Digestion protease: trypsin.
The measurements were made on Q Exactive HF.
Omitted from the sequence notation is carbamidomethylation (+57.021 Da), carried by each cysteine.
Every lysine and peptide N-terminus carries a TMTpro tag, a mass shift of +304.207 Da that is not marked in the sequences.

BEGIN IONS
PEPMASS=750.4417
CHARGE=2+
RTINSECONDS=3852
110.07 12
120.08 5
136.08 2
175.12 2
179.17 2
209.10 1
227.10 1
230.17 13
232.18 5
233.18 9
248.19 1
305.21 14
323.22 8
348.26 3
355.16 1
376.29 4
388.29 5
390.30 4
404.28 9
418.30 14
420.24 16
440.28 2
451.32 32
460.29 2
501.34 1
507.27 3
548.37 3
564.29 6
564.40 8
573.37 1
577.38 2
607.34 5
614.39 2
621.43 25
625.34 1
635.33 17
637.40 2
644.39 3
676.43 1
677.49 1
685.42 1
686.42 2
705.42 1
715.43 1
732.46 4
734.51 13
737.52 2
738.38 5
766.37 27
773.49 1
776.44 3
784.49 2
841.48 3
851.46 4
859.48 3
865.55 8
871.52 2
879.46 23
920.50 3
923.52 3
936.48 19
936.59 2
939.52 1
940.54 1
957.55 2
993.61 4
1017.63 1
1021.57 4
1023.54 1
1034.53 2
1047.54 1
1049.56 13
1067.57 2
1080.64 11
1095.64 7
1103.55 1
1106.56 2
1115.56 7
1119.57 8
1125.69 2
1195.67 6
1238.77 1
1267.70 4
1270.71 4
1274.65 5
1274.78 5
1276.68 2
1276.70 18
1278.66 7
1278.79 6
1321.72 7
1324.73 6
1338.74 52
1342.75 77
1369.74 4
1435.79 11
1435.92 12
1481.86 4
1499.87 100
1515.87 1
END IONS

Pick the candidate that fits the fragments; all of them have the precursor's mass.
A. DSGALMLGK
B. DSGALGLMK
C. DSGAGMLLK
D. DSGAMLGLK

Chosen: D (DSGAMLGLK). The b and y ions that match come to 12 for A, 10 for B, 13 for C and 16 for D.

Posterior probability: 0.99
Peak annotations: {"305.21": "tag ion", "420.24": "b1", "451.32": "y1", "460.29": "y6-NH3^2", "507.27": "b2", "564.29": "b3", "564.40": "y2", "607.34": "a4", "621.43": "y3", "635.33": "b4", "734.51": "y4", "738.38": "a5", "766.37": "b5", "851.46": "a6", "865.55": "y5", "879.46": "b6", "936.48": "b7", "936.59": "y6", "993.61": "y7", "1021.57": "a8", "1049.56": "b8", "1080.64": "y8", "1499.87": "precursor"}